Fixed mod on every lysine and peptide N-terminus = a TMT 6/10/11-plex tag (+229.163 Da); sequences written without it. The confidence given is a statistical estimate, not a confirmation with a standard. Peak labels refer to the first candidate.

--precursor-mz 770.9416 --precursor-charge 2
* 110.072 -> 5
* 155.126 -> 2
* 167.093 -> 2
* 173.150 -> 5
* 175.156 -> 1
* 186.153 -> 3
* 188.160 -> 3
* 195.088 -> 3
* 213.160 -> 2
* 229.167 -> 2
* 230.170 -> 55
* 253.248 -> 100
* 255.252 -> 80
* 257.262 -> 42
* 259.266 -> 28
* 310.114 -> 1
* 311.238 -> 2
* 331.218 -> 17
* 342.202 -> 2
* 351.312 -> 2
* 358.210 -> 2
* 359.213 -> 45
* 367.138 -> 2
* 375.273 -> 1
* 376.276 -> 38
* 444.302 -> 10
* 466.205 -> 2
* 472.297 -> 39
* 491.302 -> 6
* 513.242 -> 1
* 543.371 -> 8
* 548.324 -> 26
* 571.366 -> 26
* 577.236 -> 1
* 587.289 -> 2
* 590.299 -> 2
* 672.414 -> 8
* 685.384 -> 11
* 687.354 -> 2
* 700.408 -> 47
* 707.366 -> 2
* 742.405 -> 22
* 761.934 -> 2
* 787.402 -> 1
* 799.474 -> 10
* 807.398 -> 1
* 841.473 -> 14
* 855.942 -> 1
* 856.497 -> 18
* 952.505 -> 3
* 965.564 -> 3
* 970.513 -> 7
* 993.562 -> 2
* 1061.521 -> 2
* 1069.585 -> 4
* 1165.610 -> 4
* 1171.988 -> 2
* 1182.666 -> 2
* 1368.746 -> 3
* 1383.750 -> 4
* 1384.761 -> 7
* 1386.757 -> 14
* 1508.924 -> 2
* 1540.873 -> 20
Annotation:
m/z 110.072: imm(H)
m/z 167.093: int. GH-CO
m/z 195.088: int. GH
m/z 213.160: int. LV
m/z 230.170: tag ion
m/z 310.114: int. HGD
m/z 331.218: a1
m/z 342.202: int. LVE
m/z 359.213: b1
m/z 367.138: int. GHGD
m/z 376.276: y1
m/z 444.302: a2
m/z 472.297: b2
m/z 491.302: y2
m/z 543.371: a3
m/z 548.324: y3
m/z 571.366: b3
m/z 672.414: a4
m/z 685.384: y4
m/z 700.408: b4
m/z 742.405: y5
m/z 761.934: parent-H2O^2
m/z 799.474: b5
m/z 841.473: y6
m/z 856.497: b6
m/z 952.505: y7-H2O
m/z 965.564: a7
m/z 970.513: y7
m/z 993.562: b7
m/z 1069.585: y8
m/z 1165.610: b9
m/z 1182.666: y9
m/z 1540.873: parent
Peptide candidates:
1. ELVEVGHGDK (firm, 99%)
Elemental formula: C62[13C]8H115N15[15N]2O21
Calculated monoisotopic mass: 1539.8663 Da
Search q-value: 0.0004
Residues whose order the peaks leave open: none

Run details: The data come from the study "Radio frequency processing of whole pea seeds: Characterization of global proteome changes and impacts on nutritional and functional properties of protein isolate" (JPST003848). The analysed material came from Lathyrus oleraceus subsp. oleraceus. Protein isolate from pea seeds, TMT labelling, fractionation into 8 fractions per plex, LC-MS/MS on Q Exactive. Cleaved with trypsin. Tandem mass spectra were obtained on Q Exactive.